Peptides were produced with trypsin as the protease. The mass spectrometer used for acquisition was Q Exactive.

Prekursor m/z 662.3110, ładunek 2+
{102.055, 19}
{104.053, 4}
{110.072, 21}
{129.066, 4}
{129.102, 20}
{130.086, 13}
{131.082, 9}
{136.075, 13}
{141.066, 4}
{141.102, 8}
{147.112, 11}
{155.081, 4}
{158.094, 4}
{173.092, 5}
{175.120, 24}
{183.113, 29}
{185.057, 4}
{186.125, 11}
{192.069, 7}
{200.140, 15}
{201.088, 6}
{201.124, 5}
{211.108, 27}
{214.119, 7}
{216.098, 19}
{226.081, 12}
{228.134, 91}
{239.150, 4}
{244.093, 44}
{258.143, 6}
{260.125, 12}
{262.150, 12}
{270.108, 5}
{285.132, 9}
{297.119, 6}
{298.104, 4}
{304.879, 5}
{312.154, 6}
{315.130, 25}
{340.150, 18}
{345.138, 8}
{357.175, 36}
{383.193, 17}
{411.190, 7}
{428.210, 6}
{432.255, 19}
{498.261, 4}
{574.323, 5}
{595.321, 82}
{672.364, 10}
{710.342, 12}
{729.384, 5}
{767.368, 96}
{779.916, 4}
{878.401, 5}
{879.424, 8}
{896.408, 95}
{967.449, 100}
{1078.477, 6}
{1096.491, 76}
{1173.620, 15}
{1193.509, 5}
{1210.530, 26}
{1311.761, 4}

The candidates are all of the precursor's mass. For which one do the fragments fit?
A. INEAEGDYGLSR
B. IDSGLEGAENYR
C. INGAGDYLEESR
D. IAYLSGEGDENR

INEAEGDYGLSR, listed as A.

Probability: 99%
Labelled peaks:
m/z 102.055: immonium E
m/z 136.075: immonium Y
m/z 158.094: y1-NH3
m/z 173.092: internal EA-CO
m/z 175.120: y1
m/z 183.113: internal LS-H2O
m/z 200.140: a2
m/z 201.088: internal EA
m/z 201.124: internal LS
m/z 211.108: b2-NH3
m/z 216.098: internal NE-CO
m/z 226.081: internal NE-H2O
m/z 228.134: b2
m/z 244.093: internal NE
m/z 258.143: internal GLS
m/z 262.150: y2
m/z 297.119: internal NEA-H2O
m/z 315.130: internal NEA
m/z 340.150: b3-NH3
m/z 357.175: b3
m/z 411.190: b4-NH3
m/z 428.210: b4
m/z 432.255: y4
m/z 595.321: y5
m/z 710.342: y6
m/z 767.368: y7
m/z 878.401: y8-H2O
m/z 896.408: y8
m/z 967.449: y9
m/z 1078.477: y10-H2O
m/z 1096.491: y10
m/z 1193.509: y11-NH3
m/z 1210.530: y11